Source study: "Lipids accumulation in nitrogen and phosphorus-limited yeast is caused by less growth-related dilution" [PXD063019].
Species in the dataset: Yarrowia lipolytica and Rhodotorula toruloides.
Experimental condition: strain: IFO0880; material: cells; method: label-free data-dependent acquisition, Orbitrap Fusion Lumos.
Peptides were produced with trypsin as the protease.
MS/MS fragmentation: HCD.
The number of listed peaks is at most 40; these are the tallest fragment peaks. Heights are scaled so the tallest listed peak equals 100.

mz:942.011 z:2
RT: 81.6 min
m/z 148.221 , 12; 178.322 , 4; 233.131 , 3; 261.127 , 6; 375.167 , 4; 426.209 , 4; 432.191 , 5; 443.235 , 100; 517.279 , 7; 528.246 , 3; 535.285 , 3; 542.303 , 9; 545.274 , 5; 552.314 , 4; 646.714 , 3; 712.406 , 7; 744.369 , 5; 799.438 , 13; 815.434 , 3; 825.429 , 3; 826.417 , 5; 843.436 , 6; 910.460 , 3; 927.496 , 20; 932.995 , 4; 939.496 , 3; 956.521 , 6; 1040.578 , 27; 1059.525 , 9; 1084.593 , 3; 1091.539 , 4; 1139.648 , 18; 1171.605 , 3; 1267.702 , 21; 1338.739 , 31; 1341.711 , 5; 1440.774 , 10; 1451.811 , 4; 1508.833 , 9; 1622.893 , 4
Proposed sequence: M(ox)LNGLAQVIQSGLVPGNR
Conf.: 99%
Mods: oxidation on M1
Molecular formula: C80H139N25O25S
Calculated mass: 1882.0095 Da
Explained intensity: 90%
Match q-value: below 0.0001
Observed mass: 1882.007 Da
Fragment annotation: 443.24 -> y4, 542.30 -> y5, 712.41 -> y7, 799.44 -> y8, 927.50 -> y9, 1040.58 -> y10, 1139.65 -> y11, 1267.70 -> y12, 1338.74 -> y13, 1451.81 -> y14, 1508.83 -> y15, 1622.89 -> y16, 261.13 -> b2, 375.17 -> b3, 432.19 -> b4, 545.27 -> b5, 744.37 -> b7, 843.44 -> b8, 956.52 -> b9, 1084.59 -> b10, 1171.61 -> b11, 1341.71 -> b13, 1440.77 -> b14, 426.21 -> y4-NH3, 910.46 -> y9-NH3, 528.25 -> b5-NH3, 552.31 -> b6-CH4SO, 825.43 -> b8-H2O, 826.42 -> b8-NH3, 939.50 -> b9-NH3, 233.13 -> a2, 517.28 -> a5, 933.00 -> prec-H2O++